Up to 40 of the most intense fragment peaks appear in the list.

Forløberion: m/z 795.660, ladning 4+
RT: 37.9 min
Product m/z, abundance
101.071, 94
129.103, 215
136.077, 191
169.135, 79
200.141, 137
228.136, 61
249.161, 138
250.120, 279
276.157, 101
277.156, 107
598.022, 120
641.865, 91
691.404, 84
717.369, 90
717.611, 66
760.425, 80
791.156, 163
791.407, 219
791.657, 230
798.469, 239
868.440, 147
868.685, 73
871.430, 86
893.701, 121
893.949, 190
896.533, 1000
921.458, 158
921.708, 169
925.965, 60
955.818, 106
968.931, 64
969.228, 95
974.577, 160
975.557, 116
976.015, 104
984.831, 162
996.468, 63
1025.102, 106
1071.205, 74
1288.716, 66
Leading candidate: QVSPLDDEFAKDVSEFGSLDELKADIRR - 60%; something else - 40%
Identified fragments:
ion	m/z
a1	101.071
a2	200.141
b2	228.136
y13 2+	760.425
parent-H2O 4+	791.156
parent-NH3 4+	791.407
parent-NH3 4+ M+1	791.657
y25 3+	955.818
y26 3+	984.831

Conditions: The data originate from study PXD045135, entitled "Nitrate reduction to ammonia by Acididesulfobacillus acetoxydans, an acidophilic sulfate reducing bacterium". Sample species: Acididesulfobacillus acetoxydans. Experimental condition: strain: DSM 29876; material: cells; medium: anoxic basal medium with glycerol and yeast extract; time: mid-exponential phase; treatment: sulfate as electron acceptor (20 mM sulfate). For digestion, trypsin was used. Setup: Orbitrap Exploris 480, HCD.